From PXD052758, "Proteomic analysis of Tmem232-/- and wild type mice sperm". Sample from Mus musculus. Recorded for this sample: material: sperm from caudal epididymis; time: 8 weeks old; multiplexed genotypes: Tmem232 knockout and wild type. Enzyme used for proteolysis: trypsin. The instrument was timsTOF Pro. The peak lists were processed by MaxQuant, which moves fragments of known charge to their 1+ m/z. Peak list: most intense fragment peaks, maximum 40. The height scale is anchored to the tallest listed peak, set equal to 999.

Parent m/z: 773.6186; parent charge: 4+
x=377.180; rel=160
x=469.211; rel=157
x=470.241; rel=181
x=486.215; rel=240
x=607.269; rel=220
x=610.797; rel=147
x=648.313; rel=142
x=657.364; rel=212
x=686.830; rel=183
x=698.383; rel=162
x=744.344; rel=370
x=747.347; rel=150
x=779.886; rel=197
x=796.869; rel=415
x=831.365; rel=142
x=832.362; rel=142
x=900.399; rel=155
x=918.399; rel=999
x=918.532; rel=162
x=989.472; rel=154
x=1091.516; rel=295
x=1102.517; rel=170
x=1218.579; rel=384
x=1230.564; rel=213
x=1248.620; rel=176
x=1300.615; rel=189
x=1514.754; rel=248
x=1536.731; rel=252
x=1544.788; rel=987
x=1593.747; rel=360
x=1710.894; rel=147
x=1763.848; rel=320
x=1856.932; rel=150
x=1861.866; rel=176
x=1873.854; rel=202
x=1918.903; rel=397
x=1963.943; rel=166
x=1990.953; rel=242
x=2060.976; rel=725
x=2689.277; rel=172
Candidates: {"EAGFPPGVVNIVPGYGPTAGAAISSHMDVDK with a potassium ion in place of a proton (+37.956 Da); the site is not settled": "low"}
Neutral mass: 3090.445 Da
Peak annotations: 607.269: y5, 744.344: y6, 831.365: y7, 832.362: y7+i, 900.399: y8-H2O, 918.399: y8, 1091.516: y22-H2O^2, 1102.517: y10, 1218.579: b12, 1230.564: y12, 1861.866: b19, 1873.854: y19, 1918.903: b20, 2060.976: b22